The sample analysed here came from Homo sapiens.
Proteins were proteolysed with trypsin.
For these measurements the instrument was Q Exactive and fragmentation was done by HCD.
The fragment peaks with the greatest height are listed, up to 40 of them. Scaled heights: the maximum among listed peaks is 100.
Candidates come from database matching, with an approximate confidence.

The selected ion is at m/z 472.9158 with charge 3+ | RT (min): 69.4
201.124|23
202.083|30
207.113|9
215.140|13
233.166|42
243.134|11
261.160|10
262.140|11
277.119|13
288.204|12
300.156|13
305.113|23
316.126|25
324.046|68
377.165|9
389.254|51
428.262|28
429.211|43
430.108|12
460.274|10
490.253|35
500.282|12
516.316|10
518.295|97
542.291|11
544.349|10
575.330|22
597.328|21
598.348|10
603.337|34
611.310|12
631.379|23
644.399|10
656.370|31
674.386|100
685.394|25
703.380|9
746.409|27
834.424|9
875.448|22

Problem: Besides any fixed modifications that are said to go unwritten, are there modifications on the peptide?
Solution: None.

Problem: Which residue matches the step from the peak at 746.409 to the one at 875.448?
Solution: Gap: 129.039 | Match: glutamate (E) | Residue mass: 129.043

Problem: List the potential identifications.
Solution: NSNILEDLETLR, 99%

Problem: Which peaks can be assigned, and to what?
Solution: 202.083 b2 | 288.204 y2 | 316.126 b3 | 389.254 y3 | 429.211 b4 | 500.282 y4-H2O | 518.295 y4 | 542.291 b5 | 631.379 y5 | 746.409 y6 | 875.448 y7

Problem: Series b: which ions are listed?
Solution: b2, b3, b4 and b5.

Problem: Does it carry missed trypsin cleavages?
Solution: No missed sites.

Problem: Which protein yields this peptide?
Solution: Coatomer subunit delta (ARCN1, P48444), residues 73 to 84.